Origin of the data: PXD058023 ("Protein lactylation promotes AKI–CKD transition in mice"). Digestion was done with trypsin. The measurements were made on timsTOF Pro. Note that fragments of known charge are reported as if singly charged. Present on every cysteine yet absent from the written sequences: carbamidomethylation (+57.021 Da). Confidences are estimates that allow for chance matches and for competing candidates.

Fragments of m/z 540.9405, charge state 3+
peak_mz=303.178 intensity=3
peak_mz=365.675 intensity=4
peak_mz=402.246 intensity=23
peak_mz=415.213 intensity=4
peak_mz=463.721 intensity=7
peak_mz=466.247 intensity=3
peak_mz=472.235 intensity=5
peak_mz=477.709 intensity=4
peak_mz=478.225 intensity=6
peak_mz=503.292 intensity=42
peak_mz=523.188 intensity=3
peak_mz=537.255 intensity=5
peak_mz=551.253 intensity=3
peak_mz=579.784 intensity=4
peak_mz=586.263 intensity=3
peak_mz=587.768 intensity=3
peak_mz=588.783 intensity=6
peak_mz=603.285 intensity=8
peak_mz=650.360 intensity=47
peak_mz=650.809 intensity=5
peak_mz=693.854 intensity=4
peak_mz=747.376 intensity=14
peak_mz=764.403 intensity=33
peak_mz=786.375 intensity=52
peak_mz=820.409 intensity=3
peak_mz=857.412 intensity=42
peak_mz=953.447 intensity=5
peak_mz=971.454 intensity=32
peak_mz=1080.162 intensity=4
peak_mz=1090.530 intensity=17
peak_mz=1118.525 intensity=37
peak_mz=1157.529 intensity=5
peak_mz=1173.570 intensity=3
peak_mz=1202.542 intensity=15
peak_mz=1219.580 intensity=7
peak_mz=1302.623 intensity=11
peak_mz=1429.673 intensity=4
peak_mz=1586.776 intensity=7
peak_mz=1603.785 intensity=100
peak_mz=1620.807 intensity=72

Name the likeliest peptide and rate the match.
YAHVDK(+72.02)ANFTVQR
Conf.: 0.90

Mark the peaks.
1620.807 is precursor, 786.375 is b6, 650.360 is y5, 503.292 is y4, 857.412 is b7, 1118.525 is b9, 764.403 is y6, 971.454 is b8, 402.246 is y3, 1090.530 is a9, 1202.542 is b10-NH3, 747.376 is y6-NH3, 1219.580 is b10, 953.447 is b8-H2O, 693.854 is y11++, 1429.673 is b12-NH3, 303.178 is y2, 551.253 is b9-NH3++, 586.263 is b5

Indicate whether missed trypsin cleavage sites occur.
Zero missed sites.

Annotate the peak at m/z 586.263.
At m/z 586.263 the ion is b5, which denotes the first 5 residues (YAHVD), charge 1+.

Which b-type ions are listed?
b5, b6, b7, b8, b9 and b10.

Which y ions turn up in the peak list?
y2, y3, y4, y5, y6 and y11.